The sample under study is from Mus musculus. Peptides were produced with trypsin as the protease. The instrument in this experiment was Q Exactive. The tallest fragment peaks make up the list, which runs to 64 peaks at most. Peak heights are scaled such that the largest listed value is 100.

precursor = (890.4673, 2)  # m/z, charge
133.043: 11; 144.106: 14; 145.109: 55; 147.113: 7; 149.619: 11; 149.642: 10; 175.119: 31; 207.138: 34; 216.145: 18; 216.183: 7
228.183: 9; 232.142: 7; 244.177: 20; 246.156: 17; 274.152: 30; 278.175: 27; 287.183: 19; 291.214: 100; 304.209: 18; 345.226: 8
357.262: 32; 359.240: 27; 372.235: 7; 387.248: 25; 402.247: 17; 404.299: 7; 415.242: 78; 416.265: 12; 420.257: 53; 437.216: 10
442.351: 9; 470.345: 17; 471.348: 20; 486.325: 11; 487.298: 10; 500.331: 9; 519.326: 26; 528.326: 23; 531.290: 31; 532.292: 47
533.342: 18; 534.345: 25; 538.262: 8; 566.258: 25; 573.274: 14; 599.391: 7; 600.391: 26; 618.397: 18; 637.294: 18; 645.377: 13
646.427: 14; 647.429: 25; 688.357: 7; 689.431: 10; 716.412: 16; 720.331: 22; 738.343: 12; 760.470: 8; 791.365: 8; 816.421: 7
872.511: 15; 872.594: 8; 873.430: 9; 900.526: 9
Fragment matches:
- y1 +K(+144.10), 291.214
- y2 +E, 420.257
- y3 +V, 519.326
- y4 +V, 618.397
- y5 +A, 689.431
- y6 +A, 760.470
- b1 +(+144.10)-A, 216.145
- b2 +A, 287.183
- b3 +Q, 415.242
- b4 +L, 528.326
- b5 +C(+57.02), 688.357
- b7 +GA, 816.421
- b8 +G, 873.430
- y2-H2O, 402.247
- y8-CH4SO, 900.526
- a3, 387.248
- a4, 500.331
- immonium C(cam), 133.043
- whole tag, 145.109
Ranking:
  (+144.10)-AAQLC(+57.02)GAGM(+15.99)AAVVEK(+144.10), probability 99%
Modifications: an iTRAQ 4-plex tag on the N-terminus, carbamidomethylation on C5, oxidation on M9 and an iTRAQ 4-plex tag on K15 | Calculated monoisotopic mass: 1778.9263 Da | Error: -3.5 ppm | Bond coverage: 13 of 14 | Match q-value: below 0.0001 | Source protein: Hexokinase-1 (Hk1, P17710) | Residues whose order the peaks leave open: G6-A7